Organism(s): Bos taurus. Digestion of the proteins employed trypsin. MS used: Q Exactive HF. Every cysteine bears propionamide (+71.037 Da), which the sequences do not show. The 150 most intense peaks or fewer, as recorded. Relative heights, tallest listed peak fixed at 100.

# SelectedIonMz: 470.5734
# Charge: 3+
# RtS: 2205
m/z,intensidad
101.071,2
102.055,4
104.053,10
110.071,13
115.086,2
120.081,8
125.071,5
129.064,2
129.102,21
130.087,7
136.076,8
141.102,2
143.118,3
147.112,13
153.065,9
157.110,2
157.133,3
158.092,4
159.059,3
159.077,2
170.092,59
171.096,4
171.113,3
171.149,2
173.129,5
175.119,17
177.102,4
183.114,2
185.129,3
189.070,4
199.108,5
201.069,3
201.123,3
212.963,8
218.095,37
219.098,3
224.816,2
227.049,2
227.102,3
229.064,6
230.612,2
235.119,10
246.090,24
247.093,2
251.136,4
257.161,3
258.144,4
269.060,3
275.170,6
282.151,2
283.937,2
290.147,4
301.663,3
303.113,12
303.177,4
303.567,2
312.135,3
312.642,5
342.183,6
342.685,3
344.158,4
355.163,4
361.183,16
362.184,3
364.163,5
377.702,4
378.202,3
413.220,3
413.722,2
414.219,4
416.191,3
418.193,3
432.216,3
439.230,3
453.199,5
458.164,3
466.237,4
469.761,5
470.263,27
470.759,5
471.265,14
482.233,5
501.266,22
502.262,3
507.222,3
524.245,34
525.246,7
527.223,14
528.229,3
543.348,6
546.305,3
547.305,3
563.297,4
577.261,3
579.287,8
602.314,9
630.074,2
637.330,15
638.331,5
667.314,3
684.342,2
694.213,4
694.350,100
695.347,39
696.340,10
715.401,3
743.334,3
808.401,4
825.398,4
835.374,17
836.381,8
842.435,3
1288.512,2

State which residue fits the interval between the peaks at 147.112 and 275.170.
The gap equals 128.058 and corresponds to glutamine (Q), which has a residue mass of 128.059.

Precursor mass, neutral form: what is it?
Subtract 1.00728 from the m/z and multiply the result by 3: 1408.698 Da.

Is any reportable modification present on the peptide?
Yes, as follows: deamidation on Q3.

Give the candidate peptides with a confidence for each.
PHQ[Deamidated]YPALTPEQK [99%]

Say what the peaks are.
y4 (501.27), y1-18 (129.10), b4 (527.22), imm H (110.07), y1 (147.11), b2 (235.12), y5 (602.31), y10-18^2 (579.29), imm Y (136.08), y1-17 (130.09), y2 (275.17), b3 (364.16), b5^2 (312.64), b7 (808.40), y2-17 (258.14), imm E (102.06), y4^2 (251.14), b4 isotope (528.23), y6 (715.40), y2-18 (257.16), y5^2 (301.66), imm Q (101.07)

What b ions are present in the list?
b2, b3, b4, b5 and b7.

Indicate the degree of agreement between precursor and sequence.
The m/z calculates to 470.5735, so the error is -0.2 ppm.